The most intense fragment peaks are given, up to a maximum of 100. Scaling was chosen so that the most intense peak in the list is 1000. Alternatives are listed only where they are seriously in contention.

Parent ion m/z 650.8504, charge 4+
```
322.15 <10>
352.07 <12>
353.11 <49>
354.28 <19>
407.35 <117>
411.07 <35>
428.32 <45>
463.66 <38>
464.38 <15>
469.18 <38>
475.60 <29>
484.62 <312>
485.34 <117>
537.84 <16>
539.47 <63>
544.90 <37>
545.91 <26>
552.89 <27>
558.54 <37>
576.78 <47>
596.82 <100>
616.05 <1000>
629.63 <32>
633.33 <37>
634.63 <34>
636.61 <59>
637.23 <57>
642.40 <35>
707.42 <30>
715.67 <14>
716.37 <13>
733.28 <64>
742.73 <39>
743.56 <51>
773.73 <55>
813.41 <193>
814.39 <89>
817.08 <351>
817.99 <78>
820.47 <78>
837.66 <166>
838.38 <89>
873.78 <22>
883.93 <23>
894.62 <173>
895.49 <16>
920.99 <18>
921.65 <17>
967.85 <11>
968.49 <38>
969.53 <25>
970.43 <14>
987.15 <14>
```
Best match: RPSAN[Deamidated]GTGILPSPTGPGILPSPAQGTR
Conf.: weak
Competing matches: RPSAN[Deamidated]GTGLLPSPTGPGILPSPAQGTR [weak]
Annotation (first sequence):
407.35 → y8++
428.32 → b9++
484.62 → b10++
813.41 → y8
814.39 → y8 M+1
817.08 → y17++
837.66 → b18++ or b9-H2O
894.62 → b19++
968.49 → b10
969.53 → b10 M+1

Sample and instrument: The sample derives from Arabidopsis thaliana. The proteins were cleaved with trypsin. Instrument | LTQ Orbitrap Velos. Fragment m/z values are accurate only to about 0.5.